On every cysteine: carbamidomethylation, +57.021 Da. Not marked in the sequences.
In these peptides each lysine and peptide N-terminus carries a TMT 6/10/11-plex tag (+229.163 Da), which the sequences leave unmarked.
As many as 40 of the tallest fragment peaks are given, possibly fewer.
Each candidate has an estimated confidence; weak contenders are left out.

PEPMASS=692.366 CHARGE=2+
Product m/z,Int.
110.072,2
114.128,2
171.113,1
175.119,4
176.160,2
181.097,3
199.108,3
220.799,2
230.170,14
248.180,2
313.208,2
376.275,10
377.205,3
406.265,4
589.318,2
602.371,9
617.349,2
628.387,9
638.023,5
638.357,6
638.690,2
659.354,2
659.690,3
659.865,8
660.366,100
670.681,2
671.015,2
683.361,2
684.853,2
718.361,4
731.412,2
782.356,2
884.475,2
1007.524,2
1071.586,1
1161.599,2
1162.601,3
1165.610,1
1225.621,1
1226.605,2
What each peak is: 376.275 = y1 | 602.371 = y3 | 731.412 = y4 | 1007.524 = y6 | 377.205 = b1 | 782.356 = b4 | 589.318 = b3-CH4SO | 718.361 = b4-CH4SO | 660.366 = precursor-CH4SO++ | 683.361 = precursor-H2O++ | 230.170 = tag ion
Best match: M(+15.99)FEEPEK
Match probability: 0.90
Not ruled out: -
Mods: oxidation on M1
Formula: C56[13C]8H100N10[15N]2O19S
Matched intensity: 65%
Backbone bonds with an ion: 4 of 6
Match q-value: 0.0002
Protein's organism: Oceanidesulfovibrio marinus
Precursor neutral mass: 1382.717 Da

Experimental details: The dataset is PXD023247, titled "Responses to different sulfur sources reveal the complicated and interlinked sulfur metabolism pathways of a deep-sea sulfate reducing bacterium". Source species: Oceanidesulfovibrio marinus. Experimental condition: run type: fraction series; strain: CS1; material: cells. The sample was digested using trypsin. The mass spectrometer used was Q Exactive Plus, with HCD as the fragmentation method.